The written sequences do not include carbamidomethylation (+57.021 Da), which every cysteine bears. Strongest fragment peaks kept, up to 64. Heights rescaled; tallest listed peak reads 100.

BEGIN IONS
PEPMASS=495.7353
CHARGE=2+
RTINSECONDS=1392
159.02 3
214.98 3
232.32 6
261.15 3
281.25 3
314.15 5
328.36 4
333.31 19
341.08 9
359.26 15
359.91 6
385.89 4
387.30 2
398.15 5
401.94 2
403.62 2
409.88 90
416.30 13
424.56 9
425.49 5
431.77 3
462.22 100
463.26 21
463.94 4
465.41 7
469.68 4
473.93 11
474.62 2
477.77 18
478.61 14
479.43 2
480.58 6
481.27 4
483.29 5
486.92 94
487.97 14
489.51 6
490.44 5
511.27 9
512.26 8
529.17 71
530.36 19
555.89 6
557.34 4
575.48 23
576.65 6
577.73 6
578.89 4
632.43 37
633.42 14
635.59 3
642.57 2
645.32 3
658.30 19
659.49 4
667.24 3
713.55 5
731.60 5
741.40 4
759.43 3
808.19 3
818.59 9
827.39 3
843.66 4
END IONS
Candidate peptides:
  GDWGIETGR	99%
Elemental formula: C42H63N13O15; Monoisotopic mass: 989.4567 Da; Mass error: -0.6 ppm; Share of listed intensity explained: 73%; Bonds covered: 6 of 8; Observed mass: 989.456 Da
Fragment annotation: 462.22: y4; 486.92: precursor-H2O++; 409.88: y7++; 529.17: b5; 632.43: y6; 575.48: y5; 463.26: y4 13C; 530.36: b5 13C; 658.30: b6; 333.31: y3; 359.26: b3; 633.42: y6 13C; 416.30: b4; 511.27: b5-H2O; 818.59: y7; 341.08: b3-H2O; 232.32: y2; 576.65: y5 13C; 741.40: b7-H2O; 557.34: y5-H2O; 659.49: b6 13C; 759.43: b7

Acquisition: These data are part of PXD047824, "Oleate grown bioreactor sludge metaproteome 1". The sample: organism: bioreactor sludge microbial community; material: anaerobic bioreactor sludge; treatment: oleate (C18:1); medium: oleate; extract: SDS-PAGE gel fraction, trypsin digest; method: nanoLC-MS/MS, LTQ-Orbitrap. Cleavage enzyme: trypsin. The method of fragmentation was CID. The fragment scans are low resolution (about ±0.5 m/z).